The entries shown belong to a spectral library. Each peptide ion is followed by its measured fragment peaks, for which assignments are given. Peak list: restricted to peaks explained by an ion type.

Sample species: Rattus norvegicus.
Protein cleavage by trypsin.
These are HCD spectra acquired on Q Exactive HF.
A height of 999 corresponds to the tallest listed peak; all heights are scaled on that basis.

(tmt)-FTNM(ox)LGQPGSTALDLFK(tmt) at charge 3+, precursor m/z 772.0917
101.072	106	imm(Q)
120.081	294	imm(F)
155.082	182	int PG
224.104	106	int PGS-H2O
230.170	403	whole tag
242.113	193	int PGS
376.275	999	y1
414.202	80	int PGSTA
523.344	886	y2
592.335	226	b3
636.431	485	y3
639.369	307	y10^2+
739.366	491	b4
751.454	697	y4
845.470	82	b6-CH4SO
852.454	221	b5
864.549	421	y5
909.466	219	b6
935.582	188	y6
973.533	313	b7-CH4SO
1036.611	139	y7
1037.531	923	b7
1277.732	279	y10
Chance of being right: 99%

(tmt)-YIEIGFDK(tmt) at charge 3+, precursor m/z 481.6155
102.055	273	imm(E)
120.081	999	imm(F)
171.113	22	int IG
177.102	275	int GF-CO
205.097	67	int GF
230.171	237	whole tag
235.108	32	int FD-CO
263.103	45	int FD
319.690	27	y3^2+
320.125	19	int GFD
365.237	35	a1
376.276	536	y1
393.233	196	b1
478.324	45	a2
491.303	786	y2
506.319	258	b2
607.367	87	a3
635.362	927	b3
638.373	177	y3
695.394	278	y4
748.448	111	b4
787.455	26	b5-H2O
805.469	310	b5
808.472	24	y5
Chance of being right: 99%